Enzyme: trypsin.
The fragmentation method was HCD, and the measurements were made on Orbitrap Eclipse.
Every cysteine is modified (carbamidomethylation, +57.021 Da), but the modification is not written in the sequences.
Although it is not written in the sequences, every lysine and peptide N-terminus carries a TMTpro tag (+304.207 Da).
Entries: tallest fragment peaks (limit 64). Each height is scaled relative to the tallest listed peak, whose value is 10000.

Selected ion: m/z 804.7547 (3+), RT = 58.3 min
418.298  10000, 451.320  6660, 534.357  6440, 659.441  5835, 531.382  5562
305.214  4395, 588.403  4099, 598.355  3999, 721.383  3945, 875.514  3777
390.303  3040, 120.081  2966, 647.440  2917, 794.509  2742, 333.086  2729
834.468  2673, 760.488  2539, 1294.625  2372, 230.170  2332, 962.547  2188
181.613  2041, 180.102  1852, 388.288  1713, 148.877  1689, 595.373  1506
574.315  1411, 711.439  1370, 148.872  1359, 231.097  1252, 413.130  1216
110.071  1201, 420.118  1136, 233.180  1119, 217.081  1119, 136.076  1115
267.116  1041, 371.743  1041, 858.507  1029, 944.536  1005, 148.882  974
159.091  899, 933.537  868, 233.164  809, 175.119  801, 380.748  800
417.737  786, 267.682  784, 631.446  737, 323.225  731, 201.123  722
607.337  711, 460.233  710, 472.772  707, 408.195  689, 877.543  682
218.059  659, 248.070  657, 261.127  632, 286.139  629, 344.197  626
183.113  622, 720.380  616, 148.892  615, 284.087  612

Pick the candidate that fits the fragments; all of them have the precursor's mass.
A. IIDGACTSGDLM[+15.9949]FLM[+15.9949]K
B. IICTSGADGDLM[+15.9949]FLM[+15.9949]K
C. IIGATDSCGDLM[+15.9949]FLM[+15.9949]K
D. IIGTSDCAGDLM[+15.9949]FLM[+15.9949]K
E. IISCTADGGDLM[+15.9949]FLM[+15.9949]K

IIGATDSCGDLM[+15.9949]FLM[+15.9949]K (C). Matched ions (b and y): 7 for A, 7 for B, 12 for C, 8 for D and 7 for E.

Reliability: very high
Identified fragments: y1 451.320 | y2 598.355 | y3 711.439 | y4 858.507 | b1 418.298 | b2 531.382 | b3 588.403 | b4 659.441 | b5 760.488 | b6 875.514 | b7 962.547 | b10 1294.625 | y2-CH4SO 534.357 | y3-CH4SO 647.440 | y4-CH4SO 794.509 | b7-H2O 944.536 | a1 390.303 | a4 631.446 | internal TD 217.081 | internal CG 218.059 | internal SC 248.070 | internal LM[+15.9949] 261.127 | internal GDL 286.139 | internal CGD 333.086 | internal LM[+15.9949]F 408.195 | internal DSCG 420.118 | immonium F 120.081 | whole tag 305.214